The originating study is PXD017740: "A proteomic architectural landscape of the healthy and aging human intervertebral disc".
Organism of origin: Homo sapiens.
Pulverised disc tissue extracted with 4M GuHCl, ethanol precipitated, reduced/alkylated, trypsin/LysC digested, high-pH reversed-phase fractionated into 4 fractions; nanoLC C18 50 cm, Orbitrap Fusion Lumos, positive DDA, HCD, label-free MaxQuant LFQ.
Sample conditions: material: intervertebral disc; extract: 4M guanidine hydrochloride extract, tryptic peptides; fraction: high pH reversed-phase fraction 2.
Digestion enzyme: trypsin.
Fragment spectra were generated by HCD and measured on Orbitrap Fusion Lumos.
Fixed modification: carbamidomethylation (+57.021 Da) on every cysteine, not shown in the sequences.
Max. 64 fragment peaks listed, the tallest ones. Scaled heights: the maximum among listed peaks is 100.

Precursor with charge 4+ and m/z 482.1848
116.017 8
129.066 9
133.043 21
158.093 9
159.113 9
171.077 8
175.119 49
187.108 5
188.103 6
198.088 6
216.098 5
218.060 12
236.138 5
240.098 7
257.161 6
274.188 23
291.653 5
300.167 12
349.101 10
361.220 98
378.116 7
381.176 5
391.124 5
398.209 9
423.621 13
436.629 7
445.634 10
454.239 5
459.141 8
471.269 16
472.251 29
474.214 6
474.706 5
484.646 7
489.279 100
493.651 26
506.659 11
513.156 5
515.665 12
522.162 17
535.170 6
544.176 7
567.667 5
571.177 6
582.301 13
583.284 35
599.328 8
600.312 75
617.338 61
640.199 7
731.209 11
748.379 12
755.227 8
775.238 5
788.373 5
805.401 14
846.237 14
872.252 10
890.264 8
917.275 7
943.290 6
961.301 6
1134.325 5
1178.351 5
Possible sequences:
* NTVM[Oxidation]ECDACGMQQSVR + an aluminium ion in place of three protons (+23.958 Da) (site open) - 90%
Protein match: Cartilage oligomeric matrix protein (COMP, P49747)
Ions assigned: 175.119 (y1 +R), 274.188 (y2 +V), 361.220 (y3 +S), 489.279 (y4 +Q), 617.338 (y5 +Q), 748.379 (y6 +M), 805.401 (y7 +G), 216.098 (b2 +NT), 775.238 (b6), 890.264 (b7 +D), 961.301 (b8 +A), 1178.351 (b10 +CG), 158.093 (y1-NH3), 257.161 (y2-NH3), 471.269 (y4-H2O), 472.251 (y4-NH3), 236.138 (y4-H2O^2), 599.328 (y5-H2O), 600.312 (y5-NH3), 300.167 (y5-H2O^2), 788.373 (y7-NH3), 474.214 (y8-H2O^2), 474.706 (y8-NH3^2), 198.088 (b2-H2O), 872.252 (b7-H2O), 943.290 (b8-H2O), 188.103 (a2), 159.113 (internal-SV-CO), 187.108 (internal-SV), 218.060 (internal-CG), 349.101 (internal-CGM), 133.043 (imm(C(cam)))